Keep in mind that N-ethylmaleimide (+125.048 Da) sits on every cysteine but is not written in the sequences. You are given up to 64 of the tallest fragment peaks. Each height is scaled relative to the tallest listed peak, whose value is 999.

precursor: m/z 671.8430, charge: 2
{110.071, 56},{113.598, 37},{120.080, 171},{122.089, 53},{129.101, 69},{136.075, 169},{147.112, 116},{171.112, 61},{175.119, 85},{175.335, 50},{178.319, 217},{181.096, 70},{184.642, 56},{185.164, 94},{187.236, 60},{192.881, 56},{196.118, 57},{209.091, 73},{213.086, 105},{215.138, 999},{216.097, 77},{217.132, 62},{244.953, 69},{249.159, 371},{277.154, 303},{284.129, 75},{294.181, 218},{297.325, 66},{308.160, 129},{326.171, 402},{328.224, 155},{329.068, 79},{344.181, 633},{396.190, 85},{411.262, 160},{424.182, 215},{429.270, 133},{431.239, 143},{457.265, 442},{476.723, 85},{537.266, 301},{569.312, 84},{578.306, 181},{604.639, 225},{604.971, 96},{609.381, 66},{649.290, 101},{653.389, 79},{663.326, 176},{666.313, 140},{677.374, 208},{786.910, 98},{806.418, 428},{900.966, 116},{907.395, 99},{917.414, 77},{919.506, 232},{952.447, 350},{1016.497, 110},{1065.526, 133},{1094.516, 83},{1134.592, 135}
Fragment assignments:
110.071 immonium H
120.080 immonium F
129.101 y1-18
147.112 y1
181.096 a2
209.091 b2
277.154 y2-17
294.181 y2
396.190 a4
424.182 b4
431.239 y3
537.266 b5
578.306 y4
663.326 p-17^2+
666.313 b6
677.374 y5
806.418 y6
919.506 y7
1134.592 y9
Possible peptides:
1. (-17.03)-QPTNLEVFHFK (prob. 99%)
PTMs: cyclisation to pyroglutamate on the N-terminus
Monoisotopic mass: 1341.6717 Da
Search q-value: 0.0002
Order not fixed by the main ion series: Q1-P2, T3-N4

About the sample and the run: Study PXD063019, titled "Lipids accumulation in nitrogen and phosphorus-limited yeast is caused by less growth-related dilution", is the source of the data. The study's record names Yarrowia lipolytica and Rhodotorula toruloides. Sample details: strain: IFO0880; material: cells; method: label-free data-dependent acquisition, Orbitrap Fusion Lumos. Digestion enzyme: trypsin. Fragmentation type: HCD.